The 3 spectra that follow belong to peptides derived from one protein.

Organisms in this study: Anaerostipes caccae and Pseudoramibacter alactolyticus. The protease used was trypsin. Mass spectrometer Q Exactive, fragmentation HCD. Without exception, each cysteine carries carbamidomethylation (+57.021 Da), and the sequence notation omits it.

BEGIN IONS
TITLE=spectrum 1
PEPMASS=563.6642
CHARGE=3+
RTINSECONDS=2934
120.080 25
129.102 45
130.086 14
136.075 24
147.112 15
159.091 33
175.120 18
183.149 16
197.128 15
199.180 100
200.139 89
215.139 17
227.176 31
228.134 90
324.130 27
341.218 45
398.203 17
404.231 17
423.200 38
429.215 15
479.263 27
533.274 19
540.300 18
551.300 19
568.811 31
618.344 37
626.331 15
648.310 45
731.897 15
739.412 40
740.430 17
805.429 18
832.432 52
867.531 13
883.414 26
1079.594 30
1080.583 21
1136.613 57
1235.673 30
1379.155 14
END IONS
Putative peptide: LLNIVGPDKIFFGQK (confident)
Identified fragments: {"199.180": "a2", "228.134": "LN internal", "200.139": "LN-CO internal", "1136.613": "y10", "341.218": "b3", "129.102": "y1-H2O", "739.412": "y6", "618.344": "y11(2+)", "227.176": "b2", "568.811": "y10(2+)", "1079.594": "y9", "1235.673": "y11", "479.263": "y4", "120.080": "imm(F)", "540.300": "y9(2+)", "398.203": "GPDK internal", "147.112": "y1", "626.331": "y5", "731.897": "y13(2+)", "130.086": "y1-NH3"}

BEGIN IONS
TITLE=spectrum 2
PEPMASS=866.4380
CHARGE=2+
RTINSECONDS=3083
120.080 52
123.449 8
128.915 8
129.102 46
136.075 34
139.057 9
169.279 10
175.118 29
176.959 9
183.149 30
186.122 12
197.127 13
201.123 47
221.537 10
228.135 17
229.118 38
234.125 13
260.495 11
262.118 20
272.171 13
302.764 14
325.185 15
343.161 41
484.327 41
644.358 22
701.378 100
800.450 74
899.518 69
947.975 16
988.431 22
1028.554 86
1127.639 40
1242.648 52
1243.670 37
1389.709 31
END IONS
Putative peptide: DLNFDVEVVGCPIVR (confident)
Identified fragments: {"701.378": "y6", "1028.554": "y9", "800.450": "y7", "899.518": "y8", "120.080": "imm(F)", "1242.648": "y11", "201.123": "a2", "484.327": "y4", "343.161": "b3", "1127.639": "y10", "229.118": "b2", "1389.709": "y12", "175.118": "y1", "644.358": "y5", "262.118": "NF internal", "228.135": "LN internal", "234.125": "NF-CO internal"}

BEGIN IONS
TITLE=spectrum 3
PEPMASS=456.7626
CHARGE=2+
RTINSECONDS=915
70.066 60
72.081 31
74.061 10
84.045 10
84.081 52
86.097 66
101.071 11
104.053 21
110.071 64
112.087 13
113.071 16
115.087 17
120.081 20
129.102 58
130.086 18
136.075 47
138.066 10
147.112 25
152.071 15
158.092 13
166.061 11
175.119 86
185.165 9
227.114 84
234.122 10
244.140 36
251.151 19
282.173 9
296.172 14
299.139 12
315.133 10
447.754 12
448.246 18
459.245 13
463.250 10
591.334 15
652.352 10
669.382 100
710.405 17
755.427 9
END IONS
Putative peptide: SRPIHFR (probable)
Identified fragments: {"669.382": "y5", "175.119": "y1", "227.114": "b2-NH3", "86.097": "imm(L/I)", "110.071": "imm(H)", "70.066": "imm(P)", "244.140": "b2", "120.081": "imm(F)", "251.151": "IH internal", "448.246": "precursor-NH3(2+)", "591.334": "b5", "296.172": "b5(2+)", "112.087": "imm(R-NH3)", "459.245": "y3", "158.092": "y1-NH3", "447.754": "precursor-H2O(2+)", "652.352": "y5-NH3"}

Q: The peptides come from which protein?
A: Pantothenate synthetase (panC, E6MED7, Pseudoramibacter alactolyticus).

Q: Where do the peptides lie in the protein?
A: SRPIHFR (120-126), LLNIVGPDKIFFGQK (135-149), DLNFDVEVVGCPIVR (163-177).

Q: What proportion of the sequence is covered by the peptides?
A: They account for 37 of the protein's 289 residues (13%).